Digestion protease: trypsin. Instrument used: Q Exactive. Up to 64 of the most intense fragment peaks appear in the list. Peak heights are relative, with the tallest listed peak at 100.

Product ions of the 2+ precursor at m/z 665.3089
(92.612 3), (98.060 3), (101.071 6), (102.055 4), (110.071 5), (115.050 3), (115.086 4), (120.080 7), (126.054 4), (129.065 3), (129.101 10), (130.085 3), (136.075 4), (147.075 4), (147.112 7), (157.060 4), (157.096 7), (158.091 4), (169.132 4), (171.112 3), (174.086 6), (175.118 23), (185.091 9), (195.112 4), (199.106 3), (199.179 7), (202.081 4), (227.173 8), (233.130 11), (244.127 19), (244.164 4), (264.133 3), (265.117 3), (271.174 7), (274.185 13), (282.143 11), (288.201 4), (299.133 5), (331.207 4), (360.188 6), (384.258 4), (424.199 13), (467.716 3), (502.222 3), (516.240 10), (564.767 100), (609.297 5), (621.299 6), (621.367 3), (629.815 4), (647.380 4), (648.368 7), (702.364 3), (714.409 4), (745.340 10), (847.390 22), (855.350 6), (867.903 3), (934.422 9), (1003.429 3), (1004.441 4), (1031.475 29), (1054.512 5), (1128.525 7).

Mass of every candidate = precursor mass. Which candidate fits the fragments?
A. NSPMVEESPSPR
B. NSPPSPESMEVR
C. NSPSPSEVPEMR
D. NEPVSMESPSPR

NSPPSPESMEVR, choice B.

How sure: 99%
Assignments: 564.767 [y10++], 1031.475 [y9], 175.118 [y1], 847.390 [y7], 274.185 [y2], 424.199 [y7++], 282.143 [internal SPP], 516.240 [y9++], 185.091 [internal SP], 934.422 [y8], 157.096 [internal SP-CO], 1128.525 [y10], 174.086 [a2], 621.299 [y5], 299.133 [b3], 202.081 [b2], 195.112 [internal PP], 158.091 [y1-NH3], 102.055 [Imm-E], 467.716 [y8++], 264.133 [internal SPP-H2O]